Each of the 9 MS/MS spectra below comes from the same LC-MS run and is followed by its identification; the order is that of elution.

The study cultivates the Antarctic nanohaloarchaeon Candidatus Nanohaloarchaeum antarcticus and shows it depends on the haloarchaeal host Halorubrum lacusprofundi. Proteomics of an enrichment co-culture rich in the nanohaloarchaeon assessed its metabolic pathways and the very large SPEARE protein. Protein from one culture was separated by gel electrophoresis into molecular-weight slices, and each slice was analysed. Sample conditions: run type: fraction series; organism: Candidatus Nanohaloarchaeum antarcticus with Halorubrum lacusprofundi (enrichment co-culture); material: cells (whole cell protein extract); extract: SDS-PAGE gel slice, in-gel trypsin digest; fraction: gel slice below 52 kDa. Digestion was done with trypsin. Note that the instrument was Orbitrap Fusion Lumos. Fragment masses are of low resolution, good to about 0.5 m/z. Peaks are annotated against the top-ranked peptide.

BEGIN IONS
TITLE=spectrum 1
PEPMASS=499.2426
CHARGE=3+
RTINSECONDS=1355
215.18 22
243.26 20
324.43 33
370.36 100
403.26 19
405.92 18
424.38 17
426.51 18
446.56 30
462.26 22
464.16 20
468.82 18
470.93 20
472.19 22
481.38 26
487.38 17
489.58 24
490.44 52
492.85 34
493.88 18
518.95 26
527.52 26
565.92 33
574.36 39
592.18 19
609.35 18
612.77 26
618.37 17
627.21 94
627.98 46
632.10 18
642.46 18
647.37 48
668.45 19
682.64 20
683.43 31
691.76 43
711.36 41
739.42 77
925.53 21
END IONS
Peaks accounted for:
ion	m/z
y6	574.36
y7	711.36
y8++	405.92
y9	925.53
y10++	527.52
y11++	592.18
y12++	627.21
y13++	691.76
b2	243.26
y12-H2O++	618.37
b6-H2O	668.45
a2	215.18
Assignment: LEAEQDVHAEAGAR
Confidence: high
Competing matches: none close
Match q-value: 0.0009

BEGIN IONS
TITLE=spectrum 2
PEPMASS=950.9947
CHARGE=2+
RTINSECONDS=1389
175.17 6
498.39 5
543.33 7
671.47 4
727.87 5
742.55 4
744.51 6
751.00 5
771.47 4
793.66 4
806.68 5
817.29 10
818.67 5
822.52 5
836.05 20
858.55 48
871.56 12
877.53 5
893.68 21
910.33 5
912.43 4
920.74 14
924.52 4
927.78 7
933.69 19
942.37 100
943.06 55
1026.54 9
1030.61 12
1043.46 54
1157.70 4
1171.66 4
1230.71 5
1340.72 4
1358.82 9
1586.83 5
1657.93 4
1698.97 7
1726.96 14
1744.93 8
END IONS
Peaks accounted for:
ion	m/z
y1	175.17
y7	858.55
y9	1030.61
y11	1230.71
y12	1358.82
y13++	744.51
y14	1586.83
y15	1657.93
y16	1744.93
b5	543.33
b6	671.47
b7	742.55
b8	871.56
b10	1043.46
b11	1171.66
b14++	751.00
b16	1726.96
y4-NH3	498.39
y12-H2O	1340.72
b10-NH3	1026.54
a16	1698.97
precursor-H2O++	942.37
Assignment: RSAVEQAEGDKQSNIIR
Confidence: high
Competing matches: none close
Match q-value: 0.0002

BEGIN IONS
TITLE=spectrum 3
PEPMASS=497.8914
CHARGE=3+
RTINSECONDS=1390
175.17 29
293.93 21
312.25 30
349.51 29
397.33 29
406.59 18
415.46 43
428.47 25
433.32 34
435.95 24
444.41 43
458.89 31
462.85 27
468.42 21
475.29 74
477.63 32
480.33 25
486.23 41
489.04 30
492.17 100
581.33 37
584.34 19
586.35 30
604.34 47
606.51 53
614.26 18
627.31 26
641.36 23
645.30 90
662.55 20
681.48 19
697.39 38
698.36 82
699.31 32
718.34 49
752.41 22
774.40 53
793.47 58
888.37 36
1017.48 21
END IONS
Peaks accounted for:
ion	m/z
y1	175.17
y2	312.25
y3	475.29
y4	604.34
y5	718.34
b3	433.32
b5	645.30
b6	774.40
b7	888.37
b8	1017.48
b5-H2O	627.31
b7-H2O++	435.95
precursor-H2O+++	492.17
Assignment: ERFPDENEYHR
Confidence: high
Competing matches: none close
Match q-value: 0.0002

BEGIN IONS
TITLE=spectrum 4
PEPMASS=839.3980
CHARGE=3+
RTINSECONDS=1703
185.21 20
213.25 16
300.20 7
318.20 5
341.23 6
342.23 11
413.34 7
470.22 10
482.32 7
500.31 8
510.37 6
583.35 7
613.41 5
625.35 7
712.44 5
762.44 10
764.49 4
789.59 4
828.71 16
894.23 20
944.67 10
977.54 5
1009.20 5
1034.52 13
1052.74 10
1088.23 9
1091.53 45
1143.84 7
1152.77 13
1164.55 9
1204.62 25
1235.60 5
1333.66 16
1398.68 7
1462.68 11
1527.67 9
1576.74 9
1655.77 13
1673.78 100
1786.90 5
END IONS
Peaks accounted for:
ion	m/z
y4	510.37
y5	625.35
y6	762.44
y8	977.54
y9	1034.52
y10	1091.53
y11	1204.62
y12	1333.66
y13	1462.68
y14	1576.74
y15	1673.78
y16	1786.90
y16++	894.23
y17++	944.67
y18++	1009.20
y19++	1052.74
y20++	1088.23
y21++	1152.77
b2	213.25
b3	342.23
b4	413.34
b5	500.31
y15-H2O	1655.77
y15-H2O++	828.71
b5-H2O	482.32
b7-H2O	712.44
b11-H2O++	583.35
a2	185.21
Assignment: IVEASETLPNEELGGSQHDAYEK
Confidence: high
Competing matches: none close
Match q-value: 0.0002

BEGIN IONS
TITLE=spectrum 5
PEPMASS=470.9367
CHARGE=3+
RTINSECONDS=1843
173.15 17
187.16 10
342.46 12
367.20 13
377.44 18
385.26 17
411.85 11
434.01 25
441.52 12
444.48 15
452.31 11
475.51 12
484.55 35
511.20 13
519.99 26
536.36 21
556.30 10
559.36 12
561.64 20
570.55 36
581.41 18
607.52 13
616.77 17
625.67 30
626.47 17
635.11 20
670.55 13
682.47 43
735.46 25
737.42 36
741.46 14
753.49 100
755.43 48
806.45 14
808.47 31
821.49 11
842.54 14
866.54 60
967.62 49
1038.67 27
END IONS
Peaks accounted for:
ion	m/z
y4	444.48
y5	581.41
y6	682.47
y7	753.49
y7++	377.44
y8	866.54
y8++	434.01
y9	967.62
y10	1038.67
y10++	519.99
y11++	570.55
y12++	635.11
y13++	670.55
b4++	187.16
y7-H2O	735.46
b10-H2O++ or y9-H2O++	475.51
y9++ or b10++	484.55
Assignment: AAETATLATHLLAK
Confidence: high
Competing matches: none close
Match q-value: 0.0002

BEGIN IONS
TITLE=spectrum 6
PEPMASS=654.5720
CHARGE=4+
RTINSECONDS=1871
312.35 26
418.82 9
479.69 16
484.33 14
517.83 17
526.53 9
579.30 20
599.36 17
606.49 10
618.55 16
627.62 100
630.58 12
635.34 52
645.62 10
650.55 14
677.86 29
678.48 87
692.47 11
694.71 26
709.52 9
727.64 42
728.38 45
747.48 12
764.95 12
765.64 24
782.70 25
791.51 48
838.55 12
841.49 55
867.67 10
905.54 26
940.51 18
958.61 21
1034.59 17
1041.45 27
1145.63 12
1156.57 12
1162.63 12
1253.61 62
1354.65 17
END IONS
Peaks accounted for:
ion	m/z
y2	312.35
y4	484.33
y5	599.36
y6	728.38
y7	841.49
y8	940.51
y9	1041.45
y10	1156.57
y11	1253.61
y11++	627.62
y12	1354.65
y12++	677.86
y13++	727.64
b9	905.54
b10	1034.59
b10++	517.83
b11	1162.63
b16++	838.55
b11-NH3	1145.63
b8 or y14++	791.51
Assignment: VPHSSGLLNEQVTPDTVLEDGDHR
Confidence: high
Competing matches: none close
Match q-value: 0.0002

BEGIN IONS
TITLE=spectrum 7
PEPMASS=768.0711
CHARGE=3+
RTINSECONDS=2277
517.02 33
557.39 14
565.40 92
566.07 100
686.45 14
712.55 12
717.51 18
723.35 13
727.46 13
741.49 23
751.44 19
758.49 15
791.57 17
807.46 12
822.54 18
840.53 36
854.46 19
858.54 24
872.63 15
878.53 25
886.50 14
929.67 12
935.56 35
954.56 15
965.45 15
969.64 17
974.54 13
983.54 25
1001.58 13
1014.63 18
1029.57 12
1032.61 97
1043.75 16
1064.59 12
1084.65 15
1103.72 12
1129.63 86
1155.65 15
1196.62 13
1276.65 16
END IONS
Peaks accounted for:
ion	m/z
y8	878.53
y9	935.56
y10	1032.61
y10++	517.02
y11	1129.63
y11++	565.40
y14++	723.35
y15++	758.49
b6	557.39
b7	686.45
b9	858.54
b9-H2O	840.53
b11-H2O	1084.65
b12-H2O	1155.65
Assignment: TGTAIIETAPFAPPGPSGFTLEK
Confidence: fairly high
Competing matches: none close
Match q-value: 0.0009

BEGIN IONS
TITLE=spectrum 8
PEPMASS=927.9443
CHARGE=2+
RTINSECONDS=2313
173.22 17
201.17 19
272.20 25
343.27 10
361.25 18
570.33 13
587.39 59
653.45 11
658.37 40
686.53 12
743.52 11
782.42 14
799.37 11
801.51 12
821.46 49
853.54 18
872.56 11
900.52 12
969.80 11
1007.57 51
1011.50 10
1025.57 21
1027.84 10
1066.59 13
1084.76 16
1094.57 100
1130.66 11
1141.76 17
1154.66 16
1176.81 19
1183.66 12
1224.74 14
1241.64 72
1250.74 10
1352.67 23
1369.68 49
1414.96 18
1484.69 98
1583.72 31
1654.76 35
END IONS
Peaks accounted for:
ion	m/z
y2	361.25
y4	587.39
y5	658.37
y6	821.46
y7	1007.57
y8	1094.57
y9	1241.64
y10	1369.68
y11	1484.69
y12	1583.72
y13	1654.76
b2	201.17
b3	272.20
y4-NH3	570.33
y10-NH3	1352.67
b11-H2O	1250.74
a2	173.22
a4 or y2-H2O	343.27
Assignment: TVAVDQFSWYAPEWR
Confidence: high
Competing matches: none close
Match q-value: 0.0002

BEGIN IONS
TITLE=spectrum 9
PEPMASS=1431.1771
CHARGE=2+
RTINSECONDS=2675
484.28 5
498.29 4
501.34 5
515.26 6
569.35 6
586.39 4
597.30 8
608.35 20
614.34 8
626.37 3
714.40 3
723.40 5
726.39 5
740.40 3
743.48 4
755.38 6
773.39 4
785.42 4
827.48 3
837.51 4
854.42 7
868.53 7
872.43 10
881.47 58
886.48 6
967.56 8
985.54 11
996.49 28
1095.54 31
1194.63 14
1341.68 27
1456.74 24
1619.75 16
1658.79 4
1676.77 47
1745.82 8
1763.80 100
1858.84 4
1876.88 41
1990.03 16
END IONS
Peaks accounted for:
ion	m/z
y5	608.35
y6	723.40
y8	881.47
y9	996.49
y10	1095.54
y11	1194.63
y12	1341.68
y13	1456.74
y14	1619.75
y15	1676.77
y16	1763.80
y17	1876.88
y18	1990.03
b5	501.34
b6	614.34
b7	743.48
b8	872.43
b9	985.54
y15-H2O	1658.79
y16-H2O	1745.82
y17-H2O	1858.84
b5-NH3	484.28
b6-NH3	597.30
b7-NH3	726.39
b8-H2O	854.42
b9-H2O	967.56
a6	586.39
Assignment: VTADNIEELISGYDFVVDGTDNFATR
Confidence: high
Competing matches: none close
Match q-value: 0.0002